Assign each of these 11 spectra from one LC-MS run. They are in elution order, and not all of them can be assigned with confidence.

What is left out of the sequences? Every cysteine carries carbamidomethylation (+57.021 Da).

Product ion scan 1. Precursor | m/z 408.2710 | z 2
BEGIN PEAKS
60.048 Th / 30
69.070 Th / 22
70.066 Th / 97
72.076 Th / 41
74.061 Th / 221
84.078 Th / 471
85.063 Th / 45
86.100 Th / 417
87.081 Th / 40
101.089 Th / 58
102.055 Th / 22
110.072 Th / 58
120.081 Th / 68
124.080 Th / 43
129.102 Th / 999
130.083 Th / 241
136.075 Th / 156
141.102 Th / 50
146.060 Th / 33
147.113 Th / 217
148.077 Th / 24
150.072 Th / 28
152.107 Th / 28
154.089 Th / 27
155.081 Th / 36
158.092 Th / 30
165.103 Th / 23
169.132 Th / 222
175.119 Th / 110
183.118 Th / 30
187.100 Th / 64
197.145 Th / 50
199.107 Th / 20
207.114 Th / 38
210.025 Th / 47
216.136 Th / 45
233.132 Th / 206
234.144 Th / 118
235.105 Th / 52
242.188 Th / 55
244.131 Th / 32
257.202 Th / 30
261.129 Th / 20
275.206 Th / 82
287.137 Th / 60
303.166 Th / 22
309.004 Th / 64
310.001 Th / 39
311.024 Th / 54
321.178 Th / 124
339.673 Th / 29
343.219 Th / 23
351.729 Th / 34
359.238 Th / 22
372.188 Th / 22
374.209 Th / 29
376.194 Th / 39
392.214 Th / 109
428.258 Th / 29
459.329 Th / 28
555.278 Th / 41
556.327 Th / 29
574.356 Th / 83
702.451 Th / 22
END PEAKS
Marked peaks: y(1)-18 at 129.102 | y(1) at 147.113 | b(2) at 242.188 | y(2) at 275.206 | y(6)-17(2+) at 343.219 | y(6)(2+) at 351.729 | y(4) at 459.329 | y(5) at 574.356 | y(6) at 702.451
Putative peptide: IKDALKK
Posterior probability: 90%

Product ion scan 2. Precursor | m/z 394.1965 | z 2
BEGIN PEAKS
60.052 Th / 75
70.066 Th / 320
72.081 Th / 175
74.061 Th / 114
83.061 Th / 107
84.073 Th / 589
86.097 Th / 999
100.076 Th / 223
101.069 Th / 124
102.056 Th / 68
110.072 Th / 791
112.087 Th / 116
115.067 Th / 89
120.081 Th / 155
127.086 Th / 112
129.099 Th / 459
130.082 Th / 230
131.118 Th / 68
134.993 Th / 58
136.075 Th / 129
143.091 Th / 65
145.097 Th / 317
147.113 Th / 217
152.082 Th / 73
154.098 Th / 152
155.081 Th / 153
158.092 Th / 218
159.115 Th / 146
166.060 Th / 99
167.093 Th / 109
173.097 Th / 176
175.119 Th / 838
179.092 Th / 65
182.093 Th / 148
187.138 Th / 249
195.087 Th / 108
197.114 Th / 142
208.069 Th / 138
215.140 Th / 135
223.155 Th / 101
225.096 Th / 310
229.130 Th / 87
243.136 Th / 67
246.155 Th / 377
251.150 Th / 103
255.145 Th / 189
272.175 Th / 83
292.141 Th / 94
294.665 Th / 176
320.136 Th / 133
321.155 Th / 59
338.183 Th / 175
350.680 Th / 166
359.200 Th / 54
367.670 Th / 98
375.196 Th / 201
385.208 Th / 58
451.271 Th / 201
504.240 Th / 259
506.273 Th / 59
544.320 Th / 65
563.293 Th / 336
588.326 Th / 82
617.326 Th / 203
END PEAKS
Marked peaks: Imm-P at 70.066 | Imm-H at 110.072 | Imm-R-17 at 112.087 | Imm-F at 120.081 | y(1)-17 at 158.092 | y(1) at 175.119 | b(2) at 225.096 | y(2)-17 at 255.145 | y(2) at 272.175 | y(6)(2+) at 350.680 | y(3) at 359.200 | y(4) at 506.273 | y(5) at 563.293
Putative peptide: SHGFSPR
Posterior probability: 99%

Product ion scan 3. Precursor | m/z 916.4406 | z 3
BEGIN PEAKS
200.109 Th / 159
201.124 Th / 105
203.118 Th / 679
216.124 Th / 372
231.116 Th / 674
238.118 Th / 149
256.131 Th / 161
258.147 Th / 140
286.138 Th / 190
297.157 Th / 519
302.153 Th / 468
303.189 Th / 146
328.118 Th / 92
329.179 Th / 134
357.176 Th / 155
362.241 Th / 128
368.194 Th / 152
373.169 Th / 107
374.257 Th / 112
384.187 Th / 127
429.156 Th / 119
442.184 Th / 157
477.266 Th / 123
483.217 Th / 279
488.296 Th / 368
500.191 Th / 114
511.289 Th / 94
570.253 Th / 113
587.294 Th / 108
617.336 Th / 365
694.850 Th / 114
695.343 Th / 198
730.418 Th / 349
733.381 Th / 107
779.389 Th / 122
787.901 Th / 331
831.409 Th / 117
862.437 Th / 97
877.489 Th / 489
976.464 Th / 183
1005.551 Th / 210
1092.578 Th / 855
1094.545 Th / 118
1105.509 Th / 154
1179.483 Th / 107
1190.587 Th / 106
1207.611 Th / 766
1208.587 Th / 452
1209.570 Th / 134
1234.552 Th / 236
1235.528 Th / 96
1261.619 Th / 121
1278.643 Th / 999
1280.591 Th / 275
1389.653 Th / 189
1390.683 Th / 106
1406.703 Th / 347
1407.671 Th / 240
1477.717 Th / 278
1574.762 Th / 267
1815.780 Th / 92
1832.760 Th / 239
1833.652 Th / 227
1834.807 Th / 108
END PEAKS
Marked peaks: a(2) at 203.118 | b(2) at 231.116 | b(3) at 302.153 | y(3) at 362.241 | y(4) at 477.266 | y(6) at 733.381 | y(8) at 976.464 | y(9) at 1105.509 | y(10) at 1234.552 | y(16)-17 at 1815.780
Putative peptide: VMALGDLSKPSEDAVEENEQQDSKK
Posterior probability: 90%

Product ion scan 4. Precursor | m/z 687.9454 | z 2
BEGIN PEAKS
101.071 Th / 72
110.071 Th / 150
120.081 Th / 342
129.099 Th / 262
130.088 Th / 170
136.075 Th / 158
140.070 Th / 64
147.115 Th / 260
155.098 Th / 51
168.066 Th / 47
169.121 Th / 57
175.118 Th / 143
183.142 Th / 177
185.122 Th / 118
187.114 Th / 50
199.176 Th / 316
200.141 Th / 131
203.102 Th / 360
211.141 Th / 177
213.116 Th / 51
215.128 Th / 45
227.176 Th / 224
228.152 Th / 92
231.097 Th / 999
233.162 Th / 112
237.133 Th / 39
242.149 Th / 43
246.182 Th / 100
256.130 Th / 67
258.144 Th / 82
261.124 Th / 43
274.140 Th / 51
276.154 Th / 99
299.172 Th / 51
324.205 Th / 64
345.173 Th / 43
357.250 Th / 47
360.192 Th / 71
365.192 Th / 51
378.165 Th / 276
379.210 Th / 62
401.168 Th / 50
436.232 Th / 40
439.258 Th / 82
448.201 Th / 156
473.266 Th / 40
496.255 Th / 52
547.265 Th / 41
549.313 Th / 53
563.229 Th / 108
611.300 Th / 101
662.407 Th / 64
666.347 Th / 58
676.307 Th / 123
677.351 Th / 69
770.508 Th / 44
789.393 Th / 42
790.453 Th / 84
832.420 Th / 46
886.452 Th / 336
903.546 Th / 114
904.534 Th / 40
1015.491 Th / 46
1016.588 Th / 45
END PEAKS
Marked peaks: Imm-Q at 101.071 | Imm-H at 110.071 | y(1)-17 at 130.088 | y(1) at 147.115 | b(2) at 227.176 | y(2) at 246.182 | y(7) at 770.508 | b(8) at 903.546
Putative peptide: LILQHVQALLVK
Posterior probability: 90%

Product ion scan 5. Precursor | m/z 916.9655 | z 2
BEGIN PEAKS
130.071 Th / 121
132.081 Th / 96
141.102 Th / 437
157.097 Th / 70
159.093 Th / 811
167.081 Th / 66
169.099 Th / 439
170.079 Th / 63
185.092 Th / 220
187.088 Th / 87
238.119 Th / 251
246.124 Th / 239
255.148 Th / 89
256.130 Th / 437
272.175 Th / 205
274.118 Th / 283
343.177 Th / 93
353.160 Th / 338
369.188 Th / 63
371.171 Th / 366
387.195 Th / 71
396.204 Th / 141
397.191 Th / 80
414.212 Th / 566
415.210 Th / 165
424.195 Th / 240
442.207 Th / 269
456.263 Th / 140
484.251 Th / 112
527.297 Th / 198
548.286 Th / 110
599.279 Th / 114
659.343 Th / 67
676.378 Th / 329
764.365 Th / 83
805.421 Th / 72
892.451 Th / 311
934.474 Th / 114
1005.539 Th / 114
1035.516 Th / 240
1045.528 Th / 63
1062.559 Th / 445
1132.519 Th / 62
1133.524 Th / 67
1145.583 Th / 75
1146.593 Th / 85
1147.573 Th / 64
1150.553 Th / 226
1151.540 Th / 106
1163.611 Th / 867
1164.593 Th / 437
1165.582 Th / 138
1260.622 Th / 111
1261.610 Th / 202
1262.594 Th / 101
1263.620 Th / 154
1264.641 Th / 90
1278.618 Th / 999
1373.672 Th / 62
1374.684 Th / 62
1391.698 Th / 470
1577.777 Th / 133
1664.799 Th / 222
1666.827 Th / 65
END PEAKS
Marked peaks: a(2) at 141.102 | internal PS-28 at 157.097 | Imm-W at 159.093 | internal PS-18 at 167.081 | b(2) at 169.099 | internal PS at 185.092 | b(3)-18 at 238.119 | internal SW-28 at 246.124 | b(3) at 256.130 | internal SW at 274.118 | internal PSW-18 at 353.160 | internal PSW at 371.171 | a(4) at 414.212 | b(4)-18 at 424.195 | b(4) at 442.207 | internal PSWI at 484.251 | internal PSWID at 599.279 | y(5)-17 at 659.343 | y(5) at 676.378 | y(6) at 805.421 | y(7) at 892.451 | y(8) at 1005.539 | y(9)-17 at 1045.528 | y(9) at 1062.559 | y(10)-18 at 1145.583 | y(10)-17 at 1146.593 | y(10) at 1163.611 | y(11)-18 at 1260.622 | y(11)-17 at 1261.610 | y(11) at 1278.618 | y(12)-17 at 1374.684 | y(12) at 1391.698 | y(13) at 1577.777 | y(14) at 1664.799
Putative peptide: APSWIDTGLSEMRLEK
Posterior probability: 99%

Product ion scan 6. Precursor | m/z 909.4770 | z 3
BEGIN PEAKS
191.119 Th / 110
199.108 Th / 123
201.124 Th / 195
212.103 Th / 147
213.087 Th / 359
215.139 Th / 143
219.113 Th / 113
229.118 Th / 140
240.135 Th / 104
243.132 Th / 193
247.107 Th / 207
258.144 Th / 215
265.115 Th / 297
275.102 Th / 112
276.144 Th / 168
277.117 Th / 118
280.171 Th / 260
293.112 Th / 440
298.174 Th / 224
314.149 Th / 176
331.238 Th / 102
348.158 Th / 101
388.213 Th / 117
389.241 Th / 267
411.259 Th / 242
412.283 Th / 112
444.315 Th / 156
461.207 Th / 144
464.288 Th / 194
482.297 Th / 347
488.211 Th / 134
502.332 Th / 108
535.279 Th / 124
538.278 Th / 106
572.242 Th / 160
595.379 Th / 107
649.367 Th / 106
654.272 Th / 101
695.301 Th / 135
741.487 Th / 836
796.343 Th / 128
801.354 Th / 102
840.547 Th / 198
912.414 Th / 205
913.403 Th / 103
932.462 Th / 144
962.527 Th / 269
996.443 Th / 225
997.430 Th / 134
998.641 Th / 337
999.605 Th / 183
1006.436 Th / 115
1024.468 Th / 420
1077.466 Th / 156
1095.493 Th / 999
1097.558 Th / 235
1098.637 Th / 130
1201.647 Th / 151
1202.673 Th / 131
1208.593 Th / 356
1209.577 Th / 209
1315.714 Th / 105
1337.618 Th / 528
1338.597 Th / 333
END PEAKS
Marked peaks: internal VSA-18 at 240.135 | internal VSA at 258.144 | internal VPT at 298.174 | y(3) at 331.238 | b(6)(2+) at 348.158 | internal PTVL at 411.259 | y(4) at 444.315 | internal PTVLA at 482.297 | internal PTVLAI at 595.379 | b(6) at 695.301 | y(7) at 741.487 | b(7) at 796.343 | y(8) at 840.547 | y(10) at 998.641 | b(9)-18 at 1006.436 | b(9) at 1024.468 | b(10)-18 at 1077.466 | b(10) at 1095.493 | b(11) at 1208.593 | b(12) at 1337.618
Putative peptide: VDIDDHTDLAIEYEVSAVPTVLAIK
Posterior probability: 90%

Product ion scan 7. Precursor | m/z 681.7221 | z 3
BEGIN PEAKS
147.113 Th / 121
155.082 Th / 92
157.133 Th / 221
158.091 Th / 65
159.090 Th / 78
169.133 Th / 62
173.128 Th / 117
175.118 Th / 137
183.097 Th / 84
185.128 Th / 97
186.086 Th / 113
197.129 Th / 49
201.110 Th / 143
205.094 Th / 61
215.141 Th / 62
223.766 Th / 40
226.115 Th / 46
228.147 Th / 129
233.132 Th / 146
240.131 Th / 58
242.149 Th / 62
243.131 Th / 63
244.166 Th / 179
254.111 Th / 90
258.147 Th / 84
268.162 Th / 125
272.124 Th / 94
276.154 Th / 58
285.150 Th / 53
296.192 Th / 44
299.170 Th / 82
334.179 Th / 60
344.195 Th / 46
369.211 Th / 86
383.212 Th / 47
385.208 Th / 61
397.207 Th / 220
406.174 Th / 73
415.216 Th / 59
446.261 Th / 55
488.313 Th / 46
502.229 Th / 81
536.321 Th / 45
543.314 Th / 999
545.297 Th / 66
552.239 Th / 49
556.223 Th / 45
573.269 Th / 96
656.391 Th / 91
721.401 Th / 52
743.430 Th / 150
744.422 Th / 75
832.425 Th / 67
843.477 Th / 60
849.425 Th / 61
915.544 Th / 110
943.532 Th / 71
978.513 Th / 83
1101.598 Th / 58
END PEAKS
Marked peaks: y(1) at 147.113 | a(2) at 157.133 | b(2) at 185.128 | y(2)-18 at 258.147 | internal IPG at 268.162 | y(2) at 276.154 | b(3) at 299.170 | internal PGLE at 397.207 | internal NAGY at 406.174 | y(4) at 446.261 | y(5) at 543.314 | b(6)-17 at 573.269 | y(6) at 656.391 | y(7) at 743.430 | y(9) at 943.532
Putative peptide: ALNAGYILNGLTVSIPGLEK
Posterior probability: 90%

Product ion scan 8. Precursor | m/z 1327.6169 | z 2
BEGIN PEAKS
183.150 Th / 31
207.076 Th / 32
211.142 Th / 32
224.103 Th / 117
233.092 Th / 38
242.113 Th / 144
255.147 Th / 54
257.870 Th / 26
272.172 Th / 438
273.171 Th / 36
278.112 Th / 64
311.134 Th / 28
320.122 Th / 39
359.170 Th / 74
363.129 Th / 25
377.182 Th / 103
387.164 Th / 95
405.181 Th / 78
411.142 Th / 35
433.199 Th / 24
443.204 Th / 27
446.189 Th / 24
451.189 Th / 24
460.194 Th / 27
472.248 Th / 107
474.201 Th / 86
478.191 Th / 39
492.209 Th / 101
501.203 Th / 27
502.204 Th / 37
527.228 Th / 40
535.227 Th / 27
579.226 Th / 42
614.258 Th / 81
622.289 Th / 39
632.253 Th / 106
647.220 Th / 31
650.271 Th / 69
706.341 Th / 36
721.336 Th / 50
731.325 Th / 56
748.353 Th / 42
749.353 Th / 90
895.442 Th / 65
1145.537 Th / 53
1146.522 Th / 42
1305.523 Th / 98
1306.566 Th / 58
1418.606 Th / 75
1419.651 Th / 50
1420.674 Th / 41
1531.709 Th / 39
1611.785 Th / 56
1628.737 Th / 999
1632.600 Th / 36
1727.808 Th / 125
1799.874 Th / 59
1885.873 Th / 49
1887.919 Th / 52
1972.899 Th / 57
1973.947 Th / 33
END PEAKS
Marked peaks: internal PGS-18 at 224.103 | internal PGS at 242.113 | y(2)-17 at 255.147 | y(2) at 272.172 | b(2) at 278.112 | y(4) at 472.248 | internal PGSYS at 492.209 | b(5)-18 at 501.203 | y(6)-17 at 731.325 | y(6) at 748.353 | y(7) at 895.442 | y(9) at 1145.537 | y(10) at 1305.523 | y(11) at 1418.606 | y(12) at 1531.709 | y(13) at 1628.737 | y(14) at 1727.808 | y(16) at 1885.873 | y(17) at 1972.899
Putative peptide: YNPGSYSSAVPLLCSYFFEAEPR
Posterior probability: 90%

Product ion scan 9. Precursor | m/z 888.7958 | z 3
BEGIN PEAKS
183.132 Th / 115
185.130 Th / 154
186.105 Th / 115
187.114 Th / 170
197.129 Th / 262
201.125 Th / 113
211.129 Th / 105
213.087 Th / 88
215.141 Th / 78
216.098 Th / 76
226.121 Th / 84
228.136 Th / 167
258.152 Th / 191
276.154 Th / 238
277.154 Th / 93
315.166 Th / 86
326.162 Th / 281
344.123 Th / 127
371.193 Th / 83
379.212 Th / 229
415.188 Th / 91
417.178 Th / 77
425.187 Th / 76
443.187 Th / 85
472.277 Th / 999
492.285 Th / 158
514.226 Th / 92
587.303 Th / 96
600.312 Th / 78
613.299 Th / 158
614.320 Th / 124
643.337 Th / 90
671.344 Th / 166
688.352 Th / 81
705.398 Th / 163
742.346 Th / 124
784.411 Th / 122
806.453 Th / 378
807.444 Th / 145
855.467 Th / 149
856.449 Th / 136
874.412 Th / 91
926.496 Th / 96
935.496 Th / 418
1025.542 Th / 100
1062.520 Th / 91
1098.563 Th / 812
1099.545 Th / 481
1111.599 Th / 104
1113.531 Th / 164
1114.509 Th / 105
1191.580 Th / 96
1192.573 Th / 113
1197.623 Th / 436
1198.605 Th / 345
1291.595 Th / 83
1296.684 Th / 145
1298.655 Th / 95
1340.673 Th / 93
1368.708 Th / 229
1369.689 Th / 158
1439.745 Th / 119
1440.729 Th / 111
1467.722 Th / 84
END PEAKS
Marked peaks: internal TNV at 315.166 | b(5) at 344.123 | internal QEL at 371.193 | y(3) at 379.212 | b(6) at 443.187 | y(4) at 492.285 | y(6) at 705.398 | y(7) at 806.453 | b(18)-18(2+) at 856.449 | y(8) at 935.496 | y(9) at 1098.563 | y(20)(2+) at 1111.599 | b(12) at 1113.531 | y(10) at 1197.623 | y(11) at 1296.684 | b(15) at 1368.708
Putative peptide: GGGGDVGSLRQELAAVVYETNVLGFR
Posterior probability: 90%

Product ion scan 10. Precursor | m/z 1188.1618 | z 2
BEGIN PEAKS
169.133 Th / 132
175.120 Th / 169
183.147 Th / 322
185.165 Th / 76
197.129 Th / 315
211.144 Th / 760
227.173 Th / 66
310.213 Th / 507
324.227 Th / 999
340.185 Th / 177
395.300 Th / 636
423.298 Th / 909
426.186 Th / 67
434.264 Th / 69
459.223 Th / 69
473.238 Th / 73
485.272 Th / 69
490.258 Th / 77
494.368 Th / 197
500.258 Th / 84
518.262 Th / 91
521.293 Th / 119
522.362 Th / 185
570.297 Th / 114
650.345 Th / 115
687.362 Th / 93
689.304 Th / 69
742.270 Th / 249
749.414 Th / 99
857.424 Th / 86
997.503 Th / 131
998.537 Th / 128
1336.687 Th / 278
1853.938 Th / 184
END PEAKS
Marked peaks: a(2) at 169.133 | b(2) at 197.129 | b(3) at 310.213 | internal PLL at 324.227 | internal PLE at 340.185 | a(4) at 395.300 | b(4) at 423.298 | y(4) at 434.264 | a(5) at 494.368 | internal PGLSY at 518.262 | y(5) at 521.293 | b(5) at 522.362 | y(6) at 650.345 | y(7) at 749.414 | y(9) at 997.503 | y(12) at 1336.687 | y(17) at 1853.938
Putative peptide: VPLLVPGLSYPLETFVESLSSK
Posterior probability: 90%

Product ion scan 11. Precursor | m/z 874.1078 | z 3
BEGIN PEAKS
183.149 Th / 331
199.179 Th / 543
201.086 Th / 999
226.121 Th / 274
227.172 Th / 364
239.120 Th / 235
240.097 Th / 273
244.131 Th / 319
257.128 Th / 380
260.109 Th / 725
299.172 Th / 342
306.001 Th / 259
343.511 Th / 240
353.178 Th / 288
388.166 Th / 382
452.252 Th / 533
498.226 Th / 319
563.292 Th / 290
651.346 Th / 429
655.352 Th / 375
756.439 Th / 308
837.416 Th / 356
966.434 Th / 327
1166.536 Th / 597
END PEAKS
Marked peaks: b(2) at 201.086 | internal LQG at 299.172 | internal MQQ at 388.166 | y(4) at 452.252 | y(5)-17 at 563.292 | y(6) at 651.346 | y(7) at 837.416 | y(10) at 1166.536
Putative peptide: AEMQQILQGLDKVAEEWAQGTFK
Posterior probability: 60%

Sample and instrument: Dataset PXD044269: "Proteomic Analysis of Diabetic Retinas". Species sampled: Mus musculus. The study asks how diabetes changes the retinal proteome and O-glycoproteome in mice. Retinas from streptozotocin-induced diabetic and vehicle-treated control mice were taken 12 weeks after injection and analysed by global GeLC-MS/MS proteomics, with a separate O-glycan enriched workflow. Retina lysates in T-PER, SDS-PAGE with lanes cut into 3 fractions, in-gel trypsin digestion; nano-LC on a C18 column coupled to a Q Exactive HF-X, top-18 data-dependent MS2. Conditions of this sample: strain: C57BL/6J; material: retina; extract: global proteome (no glycan enrichment). Protein digestion was performed with trypsin.